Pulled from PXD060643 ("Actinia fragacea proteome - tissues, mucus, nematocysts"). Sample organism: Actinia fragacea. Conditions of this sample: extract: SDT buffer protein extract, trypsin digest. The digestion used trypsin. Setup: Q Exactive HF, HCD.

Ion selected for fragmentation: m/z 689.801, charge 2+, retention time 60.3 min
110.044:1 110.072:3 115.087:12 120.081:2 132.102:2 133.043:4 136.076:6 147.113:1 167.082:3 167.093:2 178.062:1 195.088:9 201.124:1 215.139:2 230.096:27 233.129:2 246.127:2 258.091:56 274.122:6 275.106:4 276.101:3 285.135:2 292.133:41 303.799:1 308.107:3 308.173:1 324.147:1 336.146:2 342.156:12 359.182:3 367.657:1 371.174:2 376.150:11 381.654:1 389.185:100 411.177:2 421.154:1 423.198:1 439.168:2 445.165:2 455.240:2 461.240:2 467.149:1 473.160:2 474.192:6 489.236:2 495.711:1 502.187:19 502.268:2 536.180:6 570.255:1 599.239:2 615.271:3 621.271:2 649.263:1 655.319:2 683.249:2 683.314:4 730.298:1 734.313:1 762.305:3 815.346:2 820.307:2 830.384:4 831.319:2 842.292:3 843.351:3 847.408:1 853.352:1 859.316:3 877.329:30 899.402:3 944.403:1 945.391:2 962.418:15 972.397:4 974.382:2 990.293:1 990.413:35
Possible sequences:
1. GHFC[+57.0215]PYDIPC[+57.0215]L [confident, 99%]
Mods: carbamidomethylation on C4 and carbamidomethylation on C10
Molecular formula: C62H87N15O17S2
Precursor neutral mass: 1377.587 Da
Specificity: one end was not made by the enzyme
Order taken from the database: G1-H2
Assigned peaks:
- y1, 132.102
- y2, 292.133
- y3, 389.185
- y4, 502.268
- b2, 195.088
- b3, 342.156
- b4, 502.187
- b5, 599.239
- b6, 762.305
- b6^2, 381.654
- b7, 877.329
- b7^2, 439.168
- b8, 990.413
- b8^2, 495.711
- y2-H2O, 274.122
- y3-H2O, 371.174
- b3-H2O, 324.147
- b7-H2O, 859.316
- b8-H2O, 972.397
- a2, 167.093
- a4, 474.192
- a6, 734.313
- a8, 962.418
- C[+57.0215]P-CO internal, 230.096
- C[+57.0215]P internal, 258.091
- HF internal, 285.135
- FC[+57.0215] internal, 308.107
- PYD internal, 376.150
- C[+57.0215]PY internal, 421.154
- HFC[+57.0215] internal, 445.165
- PYDI internal, 489.236
- C[+57.0215]PYD internal, 536.180
- imm H, 110.072
- imm F, 120.081
- imm C(cam), 133.043
- imm Y, 136.076